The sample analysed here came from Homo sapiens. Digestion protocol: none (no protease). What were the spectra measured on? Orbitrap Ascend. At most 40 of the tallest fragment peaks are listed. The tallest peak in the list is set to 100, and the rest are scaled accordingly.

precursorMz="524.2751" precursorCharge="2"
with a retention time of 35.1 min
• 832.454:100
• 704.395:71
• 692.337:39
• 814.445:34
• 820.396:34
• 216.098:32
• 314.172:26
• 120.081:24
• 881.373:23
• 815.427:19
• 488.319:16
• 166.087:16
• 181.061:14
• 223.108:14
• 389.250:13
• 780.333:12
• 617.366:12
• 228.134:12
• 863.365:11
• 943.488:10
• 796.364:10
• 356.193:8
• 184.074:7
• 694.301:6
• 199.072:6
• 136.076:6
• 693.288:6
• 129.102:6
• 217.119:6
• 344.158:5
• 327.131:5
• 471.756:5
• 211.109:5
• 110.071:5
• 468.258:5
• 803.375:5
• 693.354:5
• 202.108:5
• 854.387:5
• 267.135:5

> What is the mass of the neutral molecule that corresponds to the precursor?
It comes to 1046.536 Da, via (m/z − 1.00728) × 2.

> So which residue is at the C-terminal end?
Leucine or isoleucine (L/I).

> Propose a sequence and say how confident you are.
  SQQSEVTRI | very strong, 99%

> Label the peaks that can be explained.
ion	m/z
b2-NH3	199.072
b2	216.098
b3-NH3	327.131
b3	344.158
y3	389.250
y8-H2O 2+	471.756
y4	488.319
y5	617.366
y6	704.395
y7-H2O	814.445
y7-NH3	815.427
y7	832.454
y8-NH3	943.488

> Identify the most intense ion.
Ion y7 is the peak at m/z 832.454: the last 7 residues (QSEVTRI), charge 1+.

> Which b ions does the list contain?
b2 and b3.